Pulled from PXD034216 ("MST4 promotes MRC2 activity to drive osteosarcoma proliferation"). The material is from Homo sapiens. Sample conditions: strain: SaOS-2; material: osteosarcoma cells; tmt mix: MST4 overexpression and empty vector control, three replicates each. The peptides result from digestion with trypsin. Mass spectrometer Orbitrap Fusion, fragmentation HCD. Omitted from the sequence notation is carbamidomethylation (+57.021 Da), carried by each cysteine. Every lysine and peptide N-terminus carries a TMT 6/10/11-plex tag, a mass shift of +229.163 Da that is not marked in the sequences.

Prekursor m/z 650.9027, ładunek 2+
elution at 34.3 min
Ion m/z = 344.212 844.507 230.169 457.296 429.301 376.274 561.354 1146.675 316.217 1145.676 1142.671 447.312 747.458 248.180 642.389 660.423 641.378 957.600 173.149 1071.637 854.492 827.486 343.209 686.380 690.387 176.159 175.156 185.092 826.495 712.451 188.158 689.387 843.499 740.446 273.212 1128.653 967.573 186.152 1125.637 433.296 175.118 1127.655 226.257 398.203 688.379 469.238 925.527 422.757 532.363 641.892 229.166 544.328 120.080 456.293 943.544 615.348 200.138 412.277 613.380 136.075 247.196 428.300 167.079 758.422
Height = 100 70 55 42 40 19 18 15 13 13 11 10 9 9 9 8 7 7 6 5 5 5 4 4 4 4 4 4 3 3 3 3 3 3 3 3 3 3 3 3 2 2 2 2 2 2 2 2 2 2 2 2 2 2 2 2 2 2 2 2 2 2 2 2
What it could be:
1. NIPSVNAK 0.99
Modified residues: only the fixed ones
Molecular formula: C52[13C]8H103N13[15N]2O16
Calculated monoisotopic mass: 1299.7916 Da
Mass error: -0.6 ppm
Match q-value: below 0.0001
Order not fixed by the main ion series: none
Peak identities:
344.212: b1
844.507: y6
230.169: cleaved tag
457.296: b2
429.301: a2
376.274: y1
561.354: y3
316.217: a1
447.312: y2
747.458: y5
642.389: precursor-NH3^2+
660.423: y4
641.378: b4
957.600: y7
854.492: b6
827.486: y6-NH3
185.092: internal-PS
826.495: y6-H2O
712.451: a5
740.446: b5
398.203: internal-PSVN
469.238: internal-PSVNA
925.527: b7
422.757: y6^2+
641.892: precursor-H2O^2+
544.328: y3-NH3
167.079: internal-PS-H2O